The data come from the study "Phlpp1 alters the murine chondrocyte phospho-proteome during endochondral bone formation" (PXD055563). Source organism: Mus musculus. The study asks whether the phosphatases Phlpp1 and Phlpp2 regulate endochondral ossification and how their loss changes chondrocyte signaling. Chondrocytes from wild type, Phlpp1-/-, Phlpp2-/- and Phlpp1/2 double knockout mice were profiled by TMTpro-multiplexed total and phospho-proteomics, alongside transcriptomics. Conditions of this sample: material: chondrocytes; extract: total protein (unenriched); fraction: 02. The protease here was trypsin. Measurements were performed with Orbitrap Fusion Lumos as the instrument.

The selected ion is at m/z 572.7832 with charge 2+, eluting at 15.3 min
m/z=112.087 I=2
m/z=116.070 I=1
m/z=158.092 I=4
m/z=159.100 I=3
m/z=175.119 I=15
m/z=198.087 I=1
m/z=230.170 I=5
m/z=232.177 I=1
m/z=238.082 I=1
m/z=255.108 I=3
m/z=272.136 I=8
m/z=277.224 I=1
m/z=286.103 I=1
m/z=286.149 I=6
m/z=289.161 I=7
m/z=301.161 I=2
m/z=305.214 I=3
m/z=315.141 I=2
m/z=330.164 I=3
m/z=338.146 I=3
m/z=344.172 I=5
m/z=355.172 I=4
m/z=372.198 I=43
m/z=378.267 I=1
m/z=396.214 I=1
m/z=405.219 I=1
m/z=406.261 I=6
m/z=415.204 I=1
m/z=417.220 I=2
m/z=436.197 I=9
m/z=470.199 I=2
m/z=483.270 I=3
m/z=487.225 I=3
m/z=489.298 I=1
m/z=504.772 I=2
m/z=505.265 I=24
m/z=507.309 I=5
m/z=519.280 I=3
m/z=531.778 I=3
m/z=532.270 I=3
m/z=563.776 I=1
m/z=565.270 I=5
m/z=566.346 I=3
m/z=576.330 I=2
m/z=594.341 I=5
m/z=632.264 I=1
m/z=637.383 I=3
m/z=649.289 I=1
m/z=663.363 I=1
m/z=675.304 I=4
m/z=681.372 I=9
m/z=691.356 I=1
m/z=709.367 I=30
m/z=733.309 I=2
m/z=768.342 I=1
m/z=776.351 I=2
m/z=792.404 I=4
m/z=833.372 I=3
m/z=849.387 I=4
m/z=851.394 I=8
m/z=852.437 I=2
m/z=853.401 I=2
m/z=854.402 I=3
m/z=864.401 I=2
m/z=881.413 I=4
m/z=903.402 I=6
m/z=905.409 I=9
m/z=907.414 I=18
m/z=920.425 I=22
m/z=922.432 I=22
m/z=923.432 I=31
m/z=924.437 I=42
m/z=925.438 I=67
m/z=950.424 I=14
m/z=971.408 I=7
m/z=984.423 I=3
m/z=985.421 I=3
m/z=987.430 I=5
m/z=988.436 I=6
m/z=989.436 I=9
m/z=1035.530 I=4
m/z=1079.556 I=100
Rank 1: [TMTpro]-TTSDM[Oxidation]NR
ID confidence: fairly confident
Alternatives: -
PTMs: a TMTpro tag on the N-terminus and oxidation on M5 | Theoretical neutral mass: 1143.5515 Da | Precursor mass error: +0.3 ppm | Intensity explained: 25% | Bond coverage: 6 of 6 | From protein: RNA-binding protein NOB1 (Nob1, Q8BW10) | Residues: 267-273 | Neutral mass: 1143.552 Da | Residues whose order the peaks leave open: none
Assigned peaks: immonium R-NH3 at 112.087 | y1-NH3 at 158.092 | y1 at 175.119 | y2-NH3 at 272.136 | y2 at 289.161 | intact tag at 305.214 | y3-CH4SO at 372.198 | a1 at 378.267 | b1 at 406.261 | y3 at 436.197 | y4-CH4SO at 487.225 | b2-H2O at 489.298 | b2 at 507.309 | p-H2O²⁺ at 563.776 | a3 at 566.346 | b3-H2O at 576.330 | b3 at 594.341 | y6-CH4SO at 675.304 | a4 at 681.372 | b4-H2O at 691.356 | b4 at 709.367 | b5-CH4SO at 792.404